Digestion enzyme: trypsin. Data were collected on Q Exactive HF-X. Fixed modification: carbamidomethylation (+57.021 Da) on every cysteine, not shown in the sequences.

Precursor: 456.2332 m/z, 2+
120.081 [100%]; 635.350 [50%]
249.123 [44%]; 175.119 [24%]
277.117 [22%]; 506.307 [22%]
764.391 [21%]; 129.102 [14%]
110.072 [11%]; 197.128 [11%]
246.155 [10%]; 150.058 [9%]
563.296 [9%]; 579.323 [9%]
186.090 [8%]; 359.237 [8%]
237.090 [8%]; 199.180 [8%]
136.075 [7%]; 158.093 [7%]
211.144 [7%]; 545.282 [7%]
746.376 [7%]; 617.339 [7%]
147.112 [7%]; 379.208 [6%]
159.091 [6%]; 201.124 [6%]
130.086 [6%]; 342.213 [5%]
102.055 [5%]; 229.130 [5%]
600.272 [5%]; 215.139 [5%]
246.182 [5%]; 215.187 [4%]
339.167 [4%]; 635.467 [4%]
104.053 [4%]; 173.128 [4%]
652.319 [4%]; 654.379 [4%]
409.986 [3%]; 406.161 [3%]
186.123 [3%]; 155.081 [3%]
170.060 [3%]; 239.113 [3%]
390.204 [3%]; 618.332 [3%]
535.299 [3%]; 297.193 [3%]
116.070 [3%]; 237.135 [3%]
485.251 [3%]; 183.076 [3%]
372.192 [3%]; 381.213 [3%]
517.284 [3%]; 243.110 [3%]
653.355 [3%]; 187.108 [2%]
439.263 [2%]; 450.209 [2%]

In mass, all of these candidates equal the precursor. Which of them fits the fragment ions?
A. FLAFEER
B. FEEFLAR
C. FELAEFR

B fits best. The b and y ions that match come to 2 for A, 8 for B and 5 for C.

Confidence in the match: confident, 99%
Annotation: {"175.119": "y1", "246.155": "y2", "359.237": "y3", "506.307": "y4", "635.350": "y5", "764.391": "y6", "277.117": "b2", "406.161": "b3", "158.093": "y1-NH3", "229.130": "y2-NH3", "342.213": "y3-NH3", "617.339": "y5-H2O", "746.376": "y6-H2O", "249.123": "a2", "372.192": "EFL-H2O internal", "390.204": "EFL internal", "102.055": "E immonium", "120.081": "F immonium"}